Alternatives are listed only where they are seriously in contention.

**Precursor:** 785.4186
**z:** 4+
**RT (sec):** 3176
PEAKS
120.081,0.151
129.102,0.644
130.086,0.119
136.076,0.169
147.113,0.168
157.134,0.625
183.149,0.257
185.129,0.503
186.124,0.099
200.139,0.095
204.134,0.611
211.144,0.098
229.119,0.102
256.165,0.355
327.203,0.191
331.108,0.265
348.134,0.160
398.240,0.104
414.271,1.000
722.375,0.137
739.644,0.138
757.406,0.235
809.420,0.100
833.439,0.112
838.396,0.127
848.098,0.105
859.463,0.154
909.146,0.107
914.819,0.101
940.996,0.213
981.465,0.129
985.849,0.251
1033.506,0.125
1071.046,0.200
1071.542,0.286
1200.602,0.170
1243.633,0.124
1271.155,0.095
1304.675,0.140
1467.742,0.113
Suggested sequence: ALAAAKKDNDFIYHDRVPDLKDLDPIGK
Confidence: good
Modifications: none; Theoretical neutral mass: 3137.6509 Da; Explained intensity: 72%; Cleavages seen: 11 of 27; Protein match: Programmed cell death 6-interacting protein (PDCD6IP, Q8WUM4); Taxon: Homo sapiens; Stretches of unproven order: A1-L2, K6-I12, H14-D19, L20-K21, D22-D24, P25-I26
Ions assigned: [(120.081, "imm. F"), (129.102, "y1-H2O"), (130.086, "y1-NH3"), (136.076, "imm. Y"), (147.113, "y1"), (157.134, "a2"), (183.149, "int. PI-CO"), (185.129, "b2"), (186.124, "y2-H2O"), (200.139, "int. AK"), (204.134, "y2"), (211.144, "int. PI"), (229.119, "int. DL"), (256.165, "b3"), (327.203, "b4"), (398.240, "b5"), (414.271, "y4"), (757.406, "y7"), (859.463, "y15++"), (940.996, "y16++"), (1071.046, "b19++"), (1071.542, "b19++ iso1")]

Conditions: Species of origin: Homo sapiens. The sample: clinical group: histologically normal; time: fetal; material: ovary; extract: basic reversed-phase peptide fractionation; method: basic reversed-phase fractionation, LTQ Orbitrap Elite; fraction: 22. Peptides were produced with trypsin as the protease. How were the ions fragmented? By HCD.